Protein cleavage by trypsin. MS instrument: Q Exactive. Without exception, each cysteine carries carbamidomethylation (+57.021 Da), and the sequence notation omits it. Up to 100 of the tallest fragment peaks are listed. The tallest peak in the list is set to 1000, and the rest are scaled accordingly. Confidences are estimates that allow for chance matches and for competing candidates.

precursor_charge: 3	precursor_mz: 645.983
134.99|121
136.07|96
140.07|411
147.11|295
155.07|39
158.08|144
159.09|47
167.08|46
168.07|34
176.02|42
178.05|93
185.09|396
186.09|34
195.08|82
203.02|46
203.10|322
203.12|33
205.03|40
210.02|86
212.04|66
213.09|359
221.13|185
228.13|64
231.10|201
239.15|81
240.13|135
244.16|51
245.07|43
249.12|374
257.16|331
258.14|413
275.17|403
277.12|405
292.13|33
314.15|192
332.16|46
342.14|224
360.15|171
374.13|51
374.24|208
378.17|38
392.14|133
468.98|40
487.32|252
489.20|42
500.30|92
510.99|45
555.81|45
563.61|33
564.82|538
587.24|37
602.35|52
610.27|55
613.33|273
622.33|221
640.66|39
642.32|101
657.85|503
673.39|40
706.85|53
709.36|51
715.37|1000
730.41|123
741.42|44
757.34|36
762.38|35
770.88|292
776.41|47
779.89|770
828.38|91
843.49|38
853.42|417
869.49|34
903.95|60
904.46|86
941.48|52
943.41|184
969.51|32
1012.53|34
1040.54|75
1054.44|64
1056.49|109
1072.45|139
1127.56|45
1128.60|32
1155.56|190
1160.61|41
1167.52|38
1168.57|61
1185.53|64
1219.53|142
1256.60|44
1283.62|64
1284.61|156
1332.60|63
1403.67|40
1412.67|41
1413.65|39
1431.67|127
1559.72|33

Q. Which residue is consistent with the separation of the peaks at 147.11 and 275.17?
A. The difference is 128.06, which corresponds to glutamine (Q), residue mass 128.06.

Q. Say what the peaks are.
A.
147.11  y1 +K
275.17  y2 +Q
374.24  y3 +V
487.32  y4 +I
244.16  y4++
602.35  y5 +D
673.39  y6 +A
730.41  y7 +G
843.49  y8 +L
500.30  y9++ +R
564.82  y10++ +E
622.33  y11++ +D
657.85  y12++ +A
715.37  y13++ +D
779.89  y14++ +E
853.42  y15++ +F
903.95  y16++ +T
231.10  b2 +ET
378.17  b3 +F
257.16  y2-H2O
258.14  y2-NH3
555.81  y10-H2O++
613.33  y11-H2O++
706.85  y13-NH3++
770.88  y14-H2O++
213.09  b2-H2O
360.15  b3-H2O
489.20  b4-H2O
203.10  a2
221.13  internal TF-CO
228.13  internal VQ
245.07  internal ED
249.12  internal TF
277.12  internal FE
374.13  internal FED-H2O
392.14  internal FED

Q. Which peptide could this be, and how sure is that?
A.
- ETFEDADERLGADIVQK (almost certain)

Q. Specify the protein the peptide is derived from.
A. Chaperonin 60 subunit alpha 1, chloroplastic (CPN60A1, P21238), residues 475 to 491 (shared; other genes: 2).

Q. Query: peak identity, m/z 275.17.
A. The signal at m/z 275.17 is annotated y2: the last 2 residues (QK), charge 1+.